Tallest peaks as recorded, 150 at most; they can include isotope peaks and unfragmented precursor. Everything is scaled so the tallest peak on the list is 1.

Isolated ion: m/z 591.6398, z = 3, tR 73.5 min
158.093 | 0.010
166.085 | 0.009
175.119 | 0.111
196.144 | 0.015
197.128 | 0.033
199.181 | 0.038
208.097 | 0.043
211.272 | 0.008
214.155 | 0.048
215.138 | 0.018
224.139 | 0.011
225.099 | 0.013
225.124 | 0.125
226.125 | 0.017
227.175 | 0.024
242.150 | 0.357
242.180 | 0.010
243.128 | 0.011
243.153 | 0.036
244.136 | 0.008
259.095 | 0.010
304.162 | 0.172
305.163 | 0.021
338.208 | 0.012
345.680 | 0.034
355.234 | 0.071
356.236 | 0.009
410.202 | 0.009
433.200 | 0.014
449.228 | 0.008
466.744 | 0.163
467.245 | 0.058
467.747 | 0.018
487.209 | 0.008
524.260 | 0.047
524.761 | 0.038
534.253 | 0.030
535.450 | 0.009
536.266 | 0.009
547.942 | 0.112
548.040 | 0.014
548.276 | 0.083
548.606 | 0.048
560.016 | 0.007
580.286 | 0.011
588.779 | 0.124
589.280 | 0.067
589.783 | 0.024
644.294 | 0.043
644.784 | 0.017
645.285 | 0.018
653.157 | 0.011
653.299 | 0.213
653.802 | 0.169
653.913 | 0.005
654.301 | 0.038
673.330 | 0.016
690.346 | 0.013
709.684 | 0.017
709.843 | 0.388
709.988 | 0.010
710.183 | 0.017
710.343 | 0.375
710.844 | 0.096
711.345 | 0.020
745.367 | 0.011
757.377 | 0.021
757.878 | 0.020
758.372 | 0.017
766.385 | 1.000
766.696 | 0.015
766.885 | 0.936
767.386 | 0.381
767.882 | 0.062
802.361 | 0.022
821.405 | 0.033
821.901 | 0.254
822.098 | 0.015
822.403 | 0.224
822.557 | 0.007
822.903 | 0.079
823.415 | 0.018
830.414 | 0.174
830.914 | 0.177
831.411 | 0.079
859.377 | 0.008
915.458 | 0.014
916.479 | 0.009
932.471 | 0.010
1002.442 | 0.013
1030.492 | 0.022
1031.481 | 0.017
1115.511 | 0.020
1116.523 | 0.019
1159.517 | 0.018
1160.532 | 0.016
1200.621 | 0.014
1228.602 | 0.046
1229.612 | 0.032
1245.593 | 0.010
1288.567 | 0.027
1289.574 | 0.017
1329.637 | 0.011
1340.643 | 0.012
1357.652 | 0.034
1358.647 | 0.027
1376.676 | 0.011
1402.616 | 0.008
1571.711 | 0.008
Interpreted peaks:
ion	m/z
y1	175.119
y2	304.162
y3	433.200
y4	534.253
y5^2	345.680
y6^2	410.202
y7^2	466.744
y8^2	524.260
y9^2	588.779
y10^2	653.299
y11^2	709.843
y12^2	766.385
y13^2	830.414
b2	242.150
b3	355.234
y1-NH3	158.093
y5-NH3	673.330
y7-NH3	915.458
y9-NH3	1159.517
y10-NH3	1288.567
y10-H2O^2	644.294
y10-NH3^2	644.784
y12-H2O^2	757.377
y13-H2O^2	821.405
y13-NH3^2	821.901
b2-H2O	224.139
b2-NH3	225.124
b3-NH3	338.208
a2	214.155
LL-CO internal	199.181
LL internal	227.175
EE internal	259.095
b2-NH3 isotope	226.125
b2 isotope	243.153
y2 isotope	305.163
b3 isotope	356.236
y7^2 isotope	467.245
y7^2 2nd isotope	467.747
y8^2 isotope	524.761
y9^2 isotope	589.280
y9^2 2nd isotope	589.783
y10-NH3^2 isotope	645.285
y10^2 isotope	653.802
y10^2 2nd isotope	654.301
y11^2 isotope	710.343
y11^2 2nd isotope	710.844
y11^2 3rd isotope	711.345
y12-H2O^2 isotope	757.878
y12^2 isotope	766.885
y12^2 2nd isotope	767.386
y12^2 3rd isotope	767.882
y13-NH3^2 isotope	822.403
y13-NH3^2 2nd isotope	822.903
y13^2 isotope	830.914
y13^2 2nd isotope	831.411
y10-NH3 isotope	1289.574
Candidate: IQLLEEDLERTEER
Assignment confidence: near certain
PTMs: none
Calculated monoisotopic mass: 1771.8952 Da
Precursor mass error: +1.3 ppm
Cleavages seen: 13 of 13
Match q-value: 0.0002

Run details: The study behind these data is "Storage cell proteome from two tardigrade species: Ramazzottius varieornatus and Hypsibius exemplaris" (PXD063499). The study covers Ramazzottius varieornatus and Hypsibius exemplaris. The sample: material: storage cells; treatment: starved 48 h. The peptides come from proteins digested with trypsin. Fragment spectra were generated by HCD and measured on Orbitrap Exploris 480.